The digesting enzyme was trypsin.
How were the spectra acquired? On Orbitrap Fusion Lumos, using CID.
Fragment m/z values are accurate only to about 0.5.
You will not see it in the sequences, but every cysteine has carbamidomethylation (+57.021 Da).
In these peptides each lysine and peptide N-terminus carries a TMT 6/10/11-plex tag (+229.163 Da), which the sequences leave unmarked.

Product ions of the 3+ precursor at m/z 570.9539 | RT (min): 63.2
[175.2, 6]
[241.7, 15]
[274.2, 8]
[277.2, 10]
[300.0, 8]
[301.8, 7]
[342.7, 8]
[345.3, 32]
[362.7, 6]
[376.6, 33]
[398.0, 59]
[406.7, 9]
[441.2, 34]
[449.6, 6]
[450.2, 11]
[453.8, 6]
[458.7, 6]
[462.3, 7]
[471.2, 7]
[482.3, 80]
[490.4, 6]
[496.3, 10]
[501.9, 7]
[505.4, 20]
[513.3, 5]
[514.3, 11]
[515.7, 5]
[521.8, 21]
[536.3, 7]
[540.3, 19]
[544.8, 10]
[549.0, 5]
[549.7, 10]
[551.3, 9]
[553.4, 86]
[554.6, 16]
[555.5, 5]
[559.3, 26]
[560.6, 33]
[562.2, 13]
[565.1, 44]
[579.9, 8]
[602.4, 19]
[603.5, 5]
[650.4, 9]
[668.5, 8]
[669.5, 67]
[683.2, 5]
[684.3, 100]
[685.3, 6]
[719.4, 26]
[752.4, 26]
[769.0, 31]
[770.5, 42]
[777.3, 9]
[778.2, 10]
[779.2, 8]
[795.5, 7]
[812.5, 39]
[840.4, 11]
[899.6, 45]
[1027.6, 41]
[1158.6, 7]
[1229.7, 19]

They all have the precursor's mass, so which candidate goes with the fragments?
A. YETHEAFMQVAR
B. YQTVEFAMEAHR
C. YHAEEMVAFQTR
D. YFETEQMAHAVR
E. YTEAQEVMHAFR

Option D, YFETEQMAHAVR. Matched b and y ions stand at 8 for A, 4 for B, 4 for C, 22 for D and 3 for E.

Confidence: 0.99
Fragment assignments: 175.2 -> y1 | 241.7 -> y4++ | 274.2 -> y2 | 277.2 -> y5++ | 342.7 -> y6++ | 345.3 -> y3 | 406.7 -> y7++ | 462.3 -> y8-H2O++ | 471.2 -> y8++ | 482.3 -> y4 | 505.4 -> b6-H2O++ | 514.3 -> b6++ | 521.8 -> y9++ | 536.3 -> y5-NH3 | 540.3 -> b2 | 553.4 -> y5 | 554.6 -> y5 isotope | 565.1 -> prec-H2O+++ | 579.9 -> b7++ | 669.5 -> b3 | 684.3 -> b9++ or y6 | 719.4 -> b10++ | 752.4 -> b4-H2O | 769.0 -> b11++ | 770.5 -> b4 | 795.5 -> y7-NH3 | 812.5 -> y7 | 899.6 -> b5 | 1027.6 -> b6 | 1158.6 -> b7 | 1229.7 -> b8